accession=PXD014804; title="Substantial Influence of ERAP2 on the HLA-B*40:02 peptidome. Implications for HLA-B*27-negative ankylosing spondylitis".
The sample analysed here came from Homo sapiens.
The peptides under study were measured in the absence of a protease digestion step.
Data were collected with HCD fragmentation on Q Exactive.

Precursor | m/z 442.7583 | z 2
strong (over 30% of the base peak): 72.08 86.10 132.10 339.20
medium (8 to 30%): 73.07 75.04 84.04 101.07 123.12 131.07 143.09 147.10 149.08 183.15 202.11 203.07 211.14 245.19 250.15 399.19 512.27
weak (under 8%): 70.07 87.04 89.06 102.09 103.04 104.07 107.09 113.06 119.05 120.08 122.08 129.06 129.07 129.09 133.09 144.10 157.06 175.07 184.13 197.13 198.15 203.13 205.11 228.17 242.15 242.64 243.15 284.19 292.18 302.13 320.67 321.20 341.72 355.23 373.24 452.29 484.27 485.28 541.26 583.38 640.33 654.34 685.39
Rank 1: SDVPIQLL (prob. 99%)
Modifications: none; Molecular formula: C40H69N9O13; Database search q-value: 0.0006
Fragment matches:
86.10,imm L/I
132.10,y1
339.20,int. PIQ
72.08,imm V
245.19,y2
101.07,imm Q
211.14,int. PI
203.07,b2
183.15,int. PI-CO
399.19,b4
84.04,imm Q-NH3
512.27,b5
70.07,imm P
452.29,int. PIQL
302.13,b3
640.33,b6
355.23,y3-H2O
242.15,int. IQ
583.38,y5
175.07,a2
373.24,y3
197.13,int. VP
484.27,a5